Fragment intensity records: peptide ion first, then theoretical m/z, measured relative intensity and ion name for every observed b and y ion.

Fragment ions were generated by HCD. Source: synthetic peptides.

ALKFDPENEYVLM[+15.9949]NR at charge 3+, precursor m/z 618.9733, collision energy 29
> 175.119 4 <y1+>
> 185.128 9 <b2+>
> 275.144 8 <y4++>
> 289.162 11 <y2+>
> 313.223 4 <b3+>
> 324.679 7 <y5++>
> 336.689 2 <b6++>
> 401.211 3 <b7++>
> 406.210 6 <y6++>
> 436.197 33 <y3+>
> 458.232 6 <b8++>
> 460.292 5 <b4+>
> 522.753 17 <b9++>
> 549.281 100 <y4+>
> 575.319 35 <b5+>
> 604.285 5 <b10++>
> 640.801 3 <y10++>
> 648.350 78 <y5+>
> 653.819 2 <b11++>
> 672.372 4 <b6+>
> 801.414 26 <b7+>
> 811.413 49 <y6+>
> 835.896 4 <y13++>
> 915.457 13 <b8+>
> 940.456 9 <y7+>
> 1044.500 27 <b9+>
> 1054.499 7 <y8+>
> 1207.563 9 <b10+>
> 1306.631 3 <b11+>

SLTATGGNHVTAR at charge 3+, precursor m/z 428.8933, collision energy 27
> 175.119 6 <y1+>
> 201.123 32 <b2+>
> 246.156 3 <y2+>
> 292.169 6 <y5++>
> 302.171 6 <b3+>
> 347.204 22 <y3+>
> 349.191 3 <y6++>
> 377.701 6 <y7++>
> 406.212 29 <y8++>
> 446.272 17 <y4+>
> 456.736 100 <y9++>
> 492.254 42 <y10++>
> 542.778 85 <y11++>
> 583.331 10 <y5+>
> 697.374 5 <y6+>
> 754.395 8 <y7+>
> 811.417 20 <y8+>
> 912.465 22 <y9+>
> 983.502 1 <y10+>

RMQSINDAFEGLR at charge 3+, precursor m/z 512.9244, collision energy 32
> 175.119 21 <y1+>
> 208.607 2 <b3++>
> 252.123 3 <b4++>
> 288.149 9 <b2+>
> 288.203 3 <y2+>
> 308.665 2 <b5++>
> 311.171 8 <y5++>
> 345.224 50 <y3+>
> 365.687 1 <b6++>
> 416.207 25 <b3+>
> 423.200 16 <b7++>
> 474.267 64 <y4+>
> 503.239 66 <b4+>
> 616.324 43 <b5+>
> 621.336 100 <y5+>
> 625.312 4 <y11++>
> 692.373 33 <y6+>
> 730.366 11 <b6+>
> 807.400 24 <y7+>
> 845.393 53 <b7+>
> 916.431 19 <b8+>
> 921.442 31 <y8+>
> 1063.499 2 <b9+>